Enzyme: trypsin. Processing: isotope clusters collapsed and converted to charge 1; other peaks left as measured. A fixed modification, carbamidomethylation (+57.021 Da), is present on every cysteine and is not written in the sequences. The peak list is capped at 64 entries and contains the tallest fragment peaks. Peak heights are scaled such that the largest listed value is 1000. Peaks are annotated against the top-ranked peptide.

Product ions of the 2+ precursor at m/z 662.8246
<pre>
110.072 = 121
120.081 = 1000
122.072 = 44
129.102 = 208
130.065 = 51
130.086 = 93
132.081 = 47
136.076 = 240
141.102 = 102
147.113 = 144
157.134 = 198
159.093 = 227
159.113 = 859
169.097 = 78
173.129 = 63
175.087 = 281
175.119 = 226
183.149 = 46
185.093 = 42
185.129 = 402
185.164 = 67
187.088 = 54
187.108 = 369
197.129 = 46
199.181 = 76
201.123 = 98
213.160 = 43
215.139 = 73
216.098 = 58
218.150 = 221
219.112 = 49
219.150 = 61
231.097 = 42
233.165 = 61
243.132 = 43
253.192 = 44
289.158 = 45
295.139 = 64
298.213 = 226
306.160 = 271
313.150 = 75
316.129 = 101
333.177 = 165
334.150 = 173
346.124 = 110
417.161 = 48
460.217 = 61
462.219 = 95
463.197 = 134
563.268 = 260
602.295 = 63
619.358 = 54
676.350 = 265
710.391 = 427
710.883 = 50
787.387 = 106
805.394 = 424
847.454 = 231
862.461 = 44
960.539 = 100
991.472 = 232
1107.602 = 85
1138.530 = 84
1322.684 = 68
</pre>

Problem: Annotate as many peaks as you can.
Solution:
ion	m/z
y1	147.113
y2	218.150
y3	333.177
y4	462.219
y5	563.268
y6	676.350
y7	805.394
y8	991.472
b2	187.108
y1-H2O	129.102
y1-NH3	130.086
y2-NH3	201.123
y7-H2O	787.387
b2-H2O	169.097
a2	159.113
int(IT-H2O)	197.129
int(IT)	215.139
int(TE)	231.097
int(EI)	243.132
int(WE)	316.129
int(TED)	346.124
int(TEDA)	417.161
int(FWE)	463.197
immonium F	120.081
immonium W	159.093

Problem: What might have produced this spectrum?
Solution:
#1 SVFWEITEDAK	0.99

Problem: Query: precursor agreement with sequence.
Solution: Using the theoretical m/z of 662.8246, one obtains an error of 0.0 ppm.

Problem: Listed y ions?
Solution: y1, y2, y3, y4, y5, y6, y7 and y8.

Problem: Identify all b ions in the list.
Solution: b2.